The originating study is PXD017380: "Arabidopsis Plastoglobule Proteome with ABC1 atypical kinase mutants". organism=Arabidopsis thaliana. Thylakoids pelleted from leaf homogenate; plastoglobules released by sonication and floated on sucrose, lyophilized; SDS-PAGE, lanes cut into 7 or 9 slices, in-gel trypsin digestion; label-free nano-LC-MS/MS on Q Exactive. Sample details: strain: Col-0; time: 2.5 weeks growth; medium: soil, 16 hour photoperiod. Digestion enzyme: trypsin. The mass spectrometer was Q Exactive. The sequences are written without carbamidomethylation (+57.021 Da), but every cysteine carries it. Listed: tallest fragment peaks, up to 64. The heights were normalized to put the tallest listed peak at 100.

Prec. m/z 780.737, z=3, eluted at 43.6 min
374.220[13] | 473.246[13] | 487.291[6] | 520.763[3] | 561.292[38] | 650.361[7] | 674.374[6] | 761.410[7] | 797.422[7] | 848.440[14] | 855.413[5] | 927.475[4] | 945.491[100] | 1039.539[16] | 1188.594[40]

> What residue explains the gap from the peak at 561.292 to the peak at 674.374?
A difference of 113.082 is observed; it matches leucine or isoleucine (L/I), residue mass 113.084.

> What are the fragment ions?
{"y5": 561.292, "y6 +L": 674.374, "y7 +S": 761.410, "y8 +S": 848.440, "y9 +P": 945.491, "y9^2": 473.246, "y11 +GW": 1188.594, "y16^2": 927.475, "b4": 487.291, "b5 +Y": 650.361, "b6 +F": 797.422, "b8 +NQ": 1039.539}

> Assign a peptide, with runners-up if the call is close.
M(+15.99)LLLYFNQIGWPSSLPTSEK, 99%